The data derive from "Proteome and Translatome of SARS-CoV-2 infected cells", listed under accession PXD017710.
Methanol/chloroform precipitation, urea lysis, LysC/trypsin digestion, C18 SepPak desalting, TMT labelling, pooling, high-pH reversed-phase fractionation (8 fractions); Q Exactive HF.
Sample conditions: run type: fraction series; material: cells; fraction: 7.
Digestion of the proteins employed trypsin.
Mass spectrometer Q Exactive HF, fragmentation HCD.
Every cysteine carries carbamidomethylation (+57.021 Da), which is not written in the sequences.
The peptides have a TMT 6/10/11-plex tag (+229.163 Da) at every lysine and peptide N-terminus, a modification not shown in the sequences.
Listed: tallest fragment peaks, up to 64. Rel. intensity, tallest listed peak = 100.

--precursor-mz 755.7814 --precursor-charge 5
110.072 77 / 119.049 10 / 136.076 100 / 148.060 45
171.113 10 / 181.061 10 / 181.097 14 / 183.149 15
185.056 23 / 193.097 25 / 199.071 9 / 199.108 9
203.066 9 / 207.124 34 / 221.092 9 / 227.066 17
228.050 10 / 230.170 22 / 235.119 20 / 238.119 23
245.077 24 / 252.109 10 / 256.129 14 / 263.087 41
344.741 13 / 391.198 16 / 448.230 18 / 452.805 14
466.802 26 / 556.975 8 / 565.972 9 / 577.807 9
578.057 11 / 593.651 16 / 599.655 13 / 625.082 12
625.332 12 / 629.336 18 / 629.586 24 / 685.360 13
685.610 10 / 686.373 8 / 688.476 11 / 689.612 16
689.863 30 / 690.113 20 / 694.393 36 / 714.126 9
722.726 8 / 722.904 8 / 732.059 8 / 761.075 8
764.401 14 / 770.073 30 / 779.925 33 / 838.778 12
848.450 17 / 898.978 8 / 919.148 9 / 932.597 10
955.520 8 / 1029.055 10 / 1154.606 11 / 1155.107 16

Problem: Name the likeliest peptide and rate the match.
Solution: TKPFPWGDGNHTLFHNPHVNPLPTGYEDE 99%

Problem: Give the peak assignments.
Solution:
- 110.072: immonium H
- 136.076: immonium Y
- 148.060: y1
- 171.113: internal PT-CO
- 181.097: internal PT-H2O
- 193.097: internal GY-CO
- 199.108: internal PT
- 207.124: internal PH-CO
- 221.092: internal GY
- 230.170: cleaved tag
- 235.119: internal PH
- 238.119: internal PTG-H2O
- 245.077: y2-H2O
- 252.109: internal NH
- 256.129: internal PTG
- 263.087: y2
- 344.741: b2++
- 448.230: internal NPHV
- 466.802: b4++
- 565.972: b11+++
- 599.655: b12+++
- 686.373: b14+++
- 688.476: b2
- 694.393: b8++
- 722.904: b9++
- 732.059: b15+++
- 770.073: b16+++
- 779.925: b10++
- 848.450: b11++
- 898.978: b12++
- 919.148: b20+++
- 932.597: b4
- 955.520: b13++
- 1029.055: b14++
- 1154.606: b16++
- 1155.107: b16++ isotope